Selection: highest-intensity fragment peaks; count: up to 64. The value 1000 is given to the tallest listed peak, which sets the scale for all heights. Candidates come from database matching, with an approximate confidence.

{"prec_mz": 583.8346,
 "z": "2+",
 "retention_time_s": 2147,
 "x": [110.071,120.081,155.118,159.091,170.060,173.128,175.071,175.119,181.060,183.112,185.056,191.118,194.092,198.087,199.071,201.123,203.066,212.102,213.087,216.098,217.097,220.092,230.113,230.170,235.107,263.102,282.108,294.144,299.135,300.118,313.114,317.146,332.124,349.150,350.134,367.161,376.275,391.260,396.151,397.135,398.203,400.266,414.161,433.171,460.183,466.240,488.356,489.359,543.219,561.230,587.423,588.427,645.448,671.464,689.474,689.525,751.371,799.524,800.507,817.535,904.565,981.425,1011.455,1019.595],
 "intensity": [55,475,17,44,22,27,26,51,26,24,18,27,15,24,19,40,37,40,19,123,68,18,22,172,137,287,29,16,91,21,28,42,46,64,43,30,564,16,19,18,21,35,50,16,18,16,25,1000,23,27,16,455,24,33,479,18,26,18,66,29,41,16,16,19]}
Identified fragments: y1 = 376.275, y2 = 489.359, y3 = 588.427, y4 = 689.474, y5 = 817.535, y6 = 904.565, y7 = 1019.595, b2 = 263.102, b3 = 350.134, y4-H2O = 671.464, y5-H2O = 799.524, y5-NH3 = 800.507, y5-H2O^2 = 400.266, b3-H2O = 332.124, b4-H2O = 460.183, b5-H2O = 561.230, a2 = 235.107, internal-TV-CO = 173.128, internal-DS-CO = 175.071, internal-TV-H2O = 183.112, internal-DS-H2O = 185.056, internal-SQ-H2O = 198.087, internal-TV = 201.123, internal-DS = 203.066, internal-QT-H2O = 212.102, internal-SQ = 216.098, internal-QT = 230.113, internal-SQT-H2O = 299.135, internal-SQT = 317.146, imm. F = 120.081, intact tag = 230.170
Rank 1: FDSQTVLK(+229.16) [99%]
Modified residues: a TMT 6/10/11-plex tag on K8
Chemical formula: C50[13C]4H88N11[15N]O16
Theoretical neutral mass: 1165.6546 Da
Mass error: +0.1 ppm
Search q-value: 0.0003
Protein match: Acyl-coenzyme A synthetase ACSM2, mitochondrial (Acsm2, Q8K0L3)
Observed mass: 1165.655 Da
Stretches of unproven order: none

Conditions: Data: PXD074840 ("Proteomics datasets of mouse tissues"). The biological material was derived from Mus musculus. Enzyme used for proteolysis: trypsin. MS/MS on Orbitrap Exploris 240, fragmentation by HCD.